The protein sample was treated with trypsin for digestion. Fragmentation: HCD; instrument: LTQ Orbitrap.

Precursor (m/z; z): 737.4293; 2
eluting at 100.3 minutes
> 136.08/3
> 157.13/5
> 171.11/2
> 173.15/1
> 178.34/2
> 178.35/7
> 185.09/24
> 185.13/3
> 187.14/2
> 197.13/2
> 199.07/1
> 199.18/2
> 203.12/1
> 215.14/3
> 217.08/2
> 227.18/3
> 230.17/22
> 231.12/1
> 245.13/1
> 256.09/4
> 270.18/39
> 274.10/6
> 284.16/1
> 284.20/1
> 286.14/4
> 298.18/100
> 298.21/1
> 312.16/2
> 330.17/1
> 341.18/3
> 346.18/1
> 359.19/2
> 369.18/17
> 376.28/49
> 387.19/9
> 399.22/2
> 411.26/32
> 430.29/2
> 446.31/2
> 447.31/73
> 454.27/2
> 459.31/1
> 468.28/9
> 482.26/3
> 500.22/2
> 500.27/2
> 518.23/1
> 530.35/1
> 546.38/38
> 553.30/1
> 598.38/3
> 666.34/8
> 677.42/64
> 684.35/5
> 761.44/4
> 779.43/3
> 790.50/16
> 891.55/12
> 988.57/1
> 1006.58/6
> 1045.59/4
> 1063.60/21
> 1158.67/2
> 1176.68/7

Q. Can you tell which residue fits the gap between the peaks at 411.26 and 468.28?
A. They sit 57.02 apart, and that matches glycine (G) (residue mass 57.02).

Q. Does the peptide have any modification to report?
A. Yes, the following: acetylation on the N-terminus and a TMT 6/10/11-plex tag on K12.

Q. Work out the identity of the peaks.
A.
internal-AI-CO: 157.13
internal-LG: 171.11
b2: 185.09
internal-AI: 185.13
internal-TI-CO: 187.14
internal-TI-H2O: 197.13
internal-DT-H2O: 199.07
internal-IL-CO: 199.18
internal-MV-CO: 203.12
internal-TI: 215.14
internal-DT: 217.08
internal-IL: 227.18
intact tag: 230.17
internal-MV: 231.12
internal-IM: 245.13
internal-GDT-H2O: 256.09
a3: 270.18
internal-GDT: 274.10
internal-ILG: 284.20
internal-LGD: 286.14
b3: 298.18
internal-AIL: 298.21
internal-DTI-H2O: 312.16
internal-DTI: 330.17
internal-TIM: 346.18
y1: 376.28
internal-LGDT: 387.19
internal-ILGD: 399.22
b4: 411.26
y2-NH3: 430.29
y2: 447.31
b5: 468.28
y3: 546.38
b7-H2O: 666.34
y4: 677.42
b7: 684.35
b8-H2O: 779.43
y5: 790.50
y6: 891.55
y7-H2O: 988.57
y7: 1006.58
y8-H2O: 1045.59
y8: 1063.60
y9-H2O: 1158.67
y9: 1176.68

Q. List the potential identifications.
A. [+42.0106]-AAILGDTIMVAK[+229.1629]
Certainty: 99%